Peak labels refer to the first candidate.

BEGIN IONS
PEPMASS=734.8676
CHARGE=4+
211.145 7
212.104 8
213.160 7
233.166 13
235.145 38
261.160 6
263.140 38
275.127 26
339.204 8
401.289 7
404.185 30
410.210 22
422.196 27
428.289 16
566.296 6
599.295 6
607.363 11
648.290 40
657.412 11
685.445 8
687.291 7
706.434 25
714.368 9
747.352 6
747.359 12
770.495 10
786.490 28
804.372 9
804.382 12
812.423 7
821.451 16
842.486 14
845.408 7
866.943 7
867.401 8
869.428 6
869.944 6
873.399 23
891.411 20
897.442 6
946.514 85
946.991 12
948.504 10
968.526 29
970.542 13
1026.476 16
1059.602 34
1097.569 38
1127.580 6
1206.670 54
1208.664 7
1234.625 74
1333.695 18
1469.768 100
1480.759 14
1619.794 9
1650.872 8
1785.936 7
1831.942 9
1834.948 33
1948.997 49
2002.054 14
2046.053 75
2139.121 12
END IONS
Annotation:
2046.05,y19
1234.63,y10
1949.00,y18
648.29,b5
1097.57,y9
1834.95,y16
404.19,b3-H2O
968.53,y8
422.20,b3
275.13,b2
706.43,y6
873.40,b8-H2O
891.41,b8
1333.70,y11
821.45,y7
1480.76,y12
233.17,internal-LF-CO
747.36,b6
804.38,b7
607.36,y5
1650.87,y14
212.10,internal-PGG
213.16,internal-LV
261.16,internal-LF
Likeliest peptide: HHFPEVGSPGGPSGLFVHEFDVGYLVR
Estimated confidence: confident, 99%
Other contenders: none close
Modifications: none | Formula: C137H194N36O37 | Calculated mass: 2935.4406 Da | Mass error: +0.2 ppm | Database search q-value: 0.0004 | Protein match: Uncharacterized protein (SRIMR7_26325, A0ABY3Z5W0) | Species: Streptomyces rimosus | Stretches of unproven order: P4-E5, P12-S13, G14-L15, G23-R27

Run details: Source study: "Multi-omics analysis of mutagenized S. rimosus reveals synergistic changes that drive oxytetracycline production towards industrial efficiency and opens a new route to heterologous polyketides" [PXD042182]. Sample from Streptomyces rimosus subsp. rimosus. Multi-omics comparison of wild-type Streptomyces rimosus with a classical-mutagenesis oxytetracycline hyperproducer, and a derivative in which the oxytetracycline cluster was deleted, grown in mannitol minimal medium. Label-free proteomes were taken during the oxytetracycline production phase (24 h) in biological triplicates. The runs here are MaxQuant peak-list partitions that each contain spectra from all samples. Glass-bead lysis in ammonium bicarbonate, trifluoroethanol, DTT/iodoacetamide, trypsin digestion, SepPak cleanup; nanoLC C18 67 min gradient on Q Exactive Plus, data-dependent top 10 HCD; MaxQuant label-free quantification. Sample details: material: cells. For digestion, trypsin was used. Where isotope peaks gave a fragment's charge, it was converted to its singly charged m/z.